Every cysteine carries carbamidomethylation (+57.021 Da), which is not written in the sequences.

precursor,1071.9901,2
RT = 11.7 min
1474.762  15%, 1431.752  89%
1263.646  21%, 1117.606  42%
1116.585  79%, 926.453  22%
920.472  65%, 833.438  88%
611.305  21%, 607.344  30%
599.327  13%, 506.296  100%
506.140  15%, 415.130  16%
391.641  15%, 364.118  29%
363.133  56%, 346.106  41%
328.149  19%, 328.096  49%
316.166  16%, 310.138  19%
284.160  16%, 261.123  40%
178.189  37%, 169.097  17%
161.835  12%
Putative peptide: ESM[Oxidation]CSTPAFPVSPETPYVK
P(correct): 90%
Modifications: oxidation on M3 | Molecular formula: C94H143N21O32S2 | Error: +0.3 ppm | Intensity explained: 72% | Precursor neutral mass: 2141.966 Da
Explained peaks: 506.296 (y4), 607.344 (y5), 833.438 (y7), 920.472 (y8), 1116.585 (y10), 1263.646 (y11), 1431.752 (y13), 364.118 (b3), 346.106 (b3-18), 506.140 (b4-18), 169.097 (PA internal), 261.123 (PY internal), 284.160 (PVS internal), 310.138 (PET-18 internal), 316.166 (PAF internal), 328.149 (PET internal), 611.305 (PVSPET internal)

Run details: Proteolytic enzyme: trypsin. The mass spectrometer was Orbitrap Fusion Lumos.